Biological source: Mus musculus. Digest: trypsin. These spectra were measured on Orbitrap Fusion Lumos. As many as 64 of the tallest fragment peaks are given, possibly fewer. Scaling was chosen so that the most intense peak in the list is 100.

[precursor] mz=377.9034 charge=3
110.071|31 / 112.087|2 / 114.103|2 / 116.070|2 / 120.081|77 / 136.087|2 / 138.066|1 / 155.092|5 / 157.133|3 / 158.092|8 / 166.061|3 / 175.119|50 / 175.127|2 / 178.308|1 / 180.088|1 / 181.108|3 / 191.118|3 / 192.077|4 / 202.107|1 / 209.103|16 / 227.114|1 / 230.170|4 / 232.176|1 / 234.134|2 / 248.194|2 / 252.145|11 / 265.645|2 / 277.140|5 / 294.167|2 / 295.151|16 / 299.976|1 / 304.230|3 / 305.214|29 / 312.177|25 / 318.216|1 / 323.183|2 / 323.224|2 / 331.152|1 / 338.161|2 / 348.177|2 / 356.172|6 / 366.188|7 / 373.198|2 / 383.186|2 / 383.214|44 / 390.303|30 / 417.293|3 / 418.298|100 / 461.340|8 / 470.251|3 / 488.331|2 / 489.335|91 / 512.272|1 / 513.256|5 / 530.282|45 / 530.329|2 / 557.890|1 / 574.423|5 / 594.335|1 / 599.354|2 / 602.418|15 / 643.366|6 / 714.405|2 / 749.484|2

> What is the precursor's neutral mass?
1130.688 Da, found by subtracting 1.00728 from the m/z and multiplying the difference by 3.

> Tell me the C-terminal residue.
Arginine [R].

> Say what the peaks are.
{"175.119": "y_1", "312.177": "y_2", "383.214": "y_3", "530.282": "y_4", "265.645": "y_4++", "643.366": "y_5", "714.405": "y_6", "418.298": "b_1", "489.335": "b_2", "602.418": "b_3", "749.484": "b_4", "158.092": "y_1-NH3", "294.167": "y_2-H2O", "295.151": "y_2-NH3", "366.188": "y_3-NH3", "512.272": "y_4-H2O", "513.256": "y_4-NH3", "390.303": "a_1", "461.340": "a_2", "574.423": "a_3", "181.108": "internal AH-CO", "209.103": "internal AH", "356.172": "internal FAH", "110.071": "imm H", "112.087": "imm R-NH3", "120.081": "imm F", "305.214": "whole tag"}

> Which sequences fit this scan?
1. [TMTpro]-LALFAHR (confidence 99%)

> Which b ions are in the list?
b1, b2, b3 and b4.

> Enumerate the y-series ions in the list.
y1, y2, y3, y4, y5 and y6.

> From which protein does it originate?
Vacuolar protein sorting-associated protein 35 (Vps35, Q9EQH3), residues 306 to 312.